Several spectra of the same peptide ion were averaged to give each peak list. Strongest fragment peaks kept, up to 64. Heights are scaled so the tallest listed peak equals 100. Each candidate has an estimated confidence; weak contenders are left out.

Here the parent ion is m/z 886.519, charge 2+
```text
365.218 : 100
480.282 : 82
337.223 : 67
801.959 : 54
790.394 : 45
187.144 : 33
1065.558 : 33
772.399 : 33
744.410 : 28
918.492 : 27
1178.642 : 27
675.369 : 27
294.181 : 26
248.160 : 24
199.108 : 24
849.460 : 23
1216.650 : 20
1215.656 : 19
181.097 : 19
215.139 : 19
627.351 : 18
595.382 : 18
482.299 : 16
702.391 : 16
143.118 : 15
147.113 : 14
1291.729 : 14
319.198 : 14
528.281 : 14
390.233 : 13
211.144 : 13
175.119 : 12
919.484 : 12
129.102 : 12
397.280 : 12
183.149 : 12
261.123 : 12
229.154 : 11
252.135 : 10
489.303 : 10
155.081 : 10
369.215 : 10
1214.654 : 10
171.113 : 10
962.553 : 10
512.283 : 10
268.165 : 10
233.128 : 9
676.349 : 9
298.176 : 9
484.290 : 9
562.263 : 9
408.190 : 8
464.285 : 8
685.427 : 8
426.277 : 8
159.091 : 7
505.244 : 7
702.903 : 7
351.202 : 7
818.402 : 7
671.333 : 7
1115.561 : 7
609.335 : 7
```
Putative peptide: GIPTLLLFKNGEVAATK - almost certain
Formula: C82H138N20O23
Intensity explained: 18%
Source protein: Thioredoxin 1 (trxA, P0AA25)
Protein's organism: Escherichia coli
Stretches of unproven order: G1-I2, L7-N10, G11-E12
Assignments:
- y1, 147.11
- y2, 248.16
- y3, 319.20
- y4, 390.23
- y5, 489.30
- y7, 675.37
- b2, 171.11
- b3, 268.17
- b4, 369.22
- b5, 482.30
- b6, 595.38
- y1-H2O, 129.10
- b4-H2O, 351.20
- b5-H2O, 464.29
- a2, 143.12
- int. PTLLLF, 685.43

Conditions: Sample organism: Escherichia coli. The technique used to fragment the peptides was HCD.